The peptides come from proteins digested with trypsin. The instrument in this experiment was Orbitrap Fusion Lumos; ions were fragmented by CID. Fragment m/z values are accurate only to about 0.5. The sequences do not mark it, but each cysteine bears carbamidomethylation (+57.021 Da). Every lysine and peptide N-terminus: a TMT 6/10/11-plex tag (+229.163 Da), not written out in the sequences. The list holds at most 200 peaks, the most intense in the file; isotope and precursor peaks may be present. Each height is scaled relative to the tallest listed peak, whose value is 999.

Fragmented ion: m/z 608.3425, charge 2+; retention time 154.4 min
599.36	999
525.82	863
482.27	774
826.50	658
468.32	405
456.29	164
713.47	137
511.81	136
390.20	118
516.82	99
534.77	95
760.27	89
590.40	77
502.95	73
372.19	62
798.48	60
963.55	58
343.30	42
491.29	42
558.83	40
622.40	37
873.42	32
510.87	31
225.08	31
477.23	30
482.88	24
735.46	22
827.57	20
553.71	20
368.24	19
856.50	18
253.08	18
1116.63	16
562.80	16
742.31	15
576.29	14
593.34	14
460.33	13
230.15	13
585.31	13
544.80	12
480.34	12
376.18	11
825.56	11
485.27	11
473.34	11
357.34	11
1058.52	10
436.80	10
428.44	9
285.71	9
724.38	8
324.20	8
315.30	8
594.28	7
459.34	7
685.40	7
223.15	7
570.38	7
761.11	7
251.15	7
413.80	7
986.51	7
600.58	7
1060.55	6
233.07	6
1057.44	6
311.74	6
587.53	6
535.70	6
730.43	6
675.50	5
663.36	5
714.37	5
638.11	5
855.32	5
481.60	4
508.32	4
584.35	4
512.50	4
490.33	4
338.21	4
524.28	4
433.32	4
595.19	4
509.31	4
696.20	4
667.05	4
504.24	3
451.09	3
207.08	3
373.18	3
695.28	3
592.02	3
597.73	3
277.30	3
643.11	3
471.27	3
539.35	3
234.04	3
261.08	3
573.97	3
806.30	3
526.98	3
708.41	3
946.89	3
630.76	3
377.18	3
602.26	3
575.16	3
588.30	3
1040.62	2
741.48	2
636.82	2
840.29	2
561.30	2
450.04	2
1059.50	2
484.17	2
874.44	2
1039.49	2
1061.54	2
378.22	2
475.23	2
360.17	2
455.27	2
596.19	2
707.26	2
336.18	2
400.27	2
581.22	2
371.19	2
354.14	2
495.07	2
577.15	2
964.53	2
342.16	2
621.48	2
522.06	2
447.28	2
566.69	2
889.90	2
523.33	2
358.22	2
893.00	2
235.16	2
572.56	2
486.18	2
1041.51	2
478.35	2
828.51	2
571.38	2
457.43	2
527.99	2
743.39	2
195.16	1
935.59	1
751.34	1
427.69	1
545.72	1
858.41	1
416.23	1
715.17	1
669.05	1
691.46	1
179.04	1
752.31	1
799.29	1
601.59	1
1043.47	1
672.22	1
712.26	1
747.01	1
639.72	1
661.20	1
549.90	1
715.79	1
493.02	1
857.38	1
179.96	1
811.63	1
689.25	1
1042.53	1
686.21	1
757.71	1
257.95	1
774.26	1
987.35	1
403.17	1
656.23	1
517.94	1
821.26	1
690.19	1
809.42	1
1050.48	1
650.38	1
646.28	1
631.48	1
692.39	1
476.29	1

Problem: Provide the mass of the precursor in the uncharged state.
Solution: The calculation (m/z − 1.00728) × 2 returns 1214.670 Da.

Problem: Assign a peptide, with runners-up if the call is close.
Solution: LLPCLHSF
Certainty: 99%
Alternative assignments: nothing close

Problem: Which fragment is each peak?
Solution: 343.30 is b(1), 372.19 is y(3)-18, 373.18 is y(3)-18 13C, 390.20 is y(3), 456.29 is b(2), 457.43 is b(2) 13C, 482.27 is b(6)^2+, 516.82 is b(7)-18^2+, 525.82 is b(7)^2+, 599.36 is p-18^2+, 713.47 is b(4), 714.37 is b(4) 13C, 760.27 is y(6), 761.11 is y(6) 13C, 798.48 is a(5), 826.50 is b(5), 827.57 is b(5) 13C, 873.42 is y(7), 874.44 is y(7) 13C, 963.55 is b(6), 964.53 is b(6) 13C